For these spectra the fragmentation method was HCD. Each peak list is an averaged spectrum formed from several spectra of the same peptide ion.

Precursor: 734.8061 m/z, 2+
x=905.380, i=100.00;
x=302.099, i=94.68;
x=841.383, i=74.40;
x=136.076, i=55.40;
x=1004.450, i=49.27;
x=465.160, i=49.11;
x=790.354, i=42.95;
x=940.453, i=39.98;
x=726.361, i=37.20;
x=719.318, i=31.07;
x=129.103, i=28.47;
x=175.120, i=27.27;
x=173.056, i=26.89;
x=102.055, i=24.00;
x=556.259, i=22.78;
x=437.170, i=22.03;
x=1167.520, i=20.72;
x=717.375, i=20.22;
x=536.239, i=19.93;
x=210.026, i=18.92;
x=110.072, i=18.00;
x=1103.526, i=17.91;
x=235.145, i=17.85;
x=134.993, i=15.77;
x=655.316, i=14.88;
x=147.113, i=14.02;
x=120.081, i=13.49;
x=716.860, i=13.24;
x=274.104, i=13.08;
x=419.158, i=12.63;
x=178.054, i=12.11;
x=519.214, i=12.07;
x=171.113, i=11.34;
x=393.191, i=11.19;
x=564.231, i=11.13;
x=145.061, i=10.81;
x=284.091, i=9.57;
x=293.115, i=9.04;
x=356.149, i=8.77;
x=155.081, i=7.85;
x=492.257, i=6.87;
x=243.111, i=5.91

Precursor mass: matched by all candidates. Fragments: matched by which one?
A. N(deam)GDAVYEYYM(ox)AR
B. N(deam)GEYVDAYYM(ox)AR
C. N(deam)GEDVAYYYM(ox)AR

Choice B, N(deam)GEYVDAYYM(ox)AR.

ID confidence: almost certain, 99%
Fragment ions: 102.055 imm E; 136.076 imm Y; 145.061 a2; 173.056 b2; 175.120 y1; 274.104 a3; 284.091 b3-H2O; 293.115 internal EY; 302.099 b3; 393.191 y3; 437.170 a4; 465.160 b4; 492.257 y4-CH4SO; 536.239 a5; 556.259 y4; 564.231 b5; 655.316 y5-CH4SO; 719.318 y5; 726.361 y6-CH4SO; 790.354 y6; 841.383 y7-CH4SO; 905.380 y7; 940.453 y8-CH4SO; 1004.450 y8; 1103.526 y9-CH4SO; 1167.520 y9